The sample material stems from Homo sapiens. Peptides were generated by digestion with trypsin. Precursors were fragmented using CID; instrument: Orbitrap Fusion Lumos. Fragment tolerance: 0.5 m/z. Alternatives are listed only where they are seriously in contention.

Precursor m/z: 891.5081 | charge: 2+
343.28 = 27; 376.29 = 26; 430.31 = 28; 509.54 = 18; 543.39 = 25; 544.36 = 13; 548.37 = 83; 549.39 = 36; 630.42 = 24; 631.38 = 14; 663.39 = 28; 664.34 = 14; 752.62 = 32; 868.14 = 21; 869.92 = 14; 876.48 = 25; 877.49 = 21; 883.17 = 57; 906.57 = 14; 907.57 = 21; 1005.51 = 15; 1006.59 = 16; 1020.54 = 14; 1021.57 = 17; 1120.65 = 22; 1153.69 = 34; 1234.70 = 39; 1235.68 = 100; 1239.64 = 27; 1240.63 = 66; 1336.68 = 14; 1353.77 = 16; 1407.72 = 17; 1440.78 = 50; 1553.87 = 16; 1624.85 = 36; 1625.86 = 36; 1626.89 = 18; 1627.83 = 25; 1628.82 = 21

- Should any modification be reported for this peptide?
  Yes, as follows: a TMT 6/10/11-plex tag on the N-terminus and a TMT 6/10/11-plex tag on K12.

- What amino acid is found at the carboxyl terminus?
  Lysine (K).

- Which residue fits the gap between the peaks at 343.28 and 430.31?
  Observed difference: 87.03. Matching residue: serine (S). Residue mass: 87.03.

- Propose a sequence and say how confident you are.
  [TMT6plex]-LSISFENVDTAK[TMT6plex] (very strong, 99%)

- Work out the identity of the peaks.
  y1 376.29; y3 548.37; y4 663.39; y6 876.48; y7 1005.51; y9 1239.64; b1 343.28; b2 430.31; b3 543.39; b4 630.42; b6 906.57; b7 1020.54; b9 1234.70; y3 iso1 549.39; y4 iso1 664.34

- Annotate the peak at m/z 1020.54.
  Assignment for m/z 1020.54: b7, i.e. the first 7 residues (LSISFEN), charge 1+.

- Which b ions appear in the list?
  b1, b2, b3, b4, b6, b7 and b9.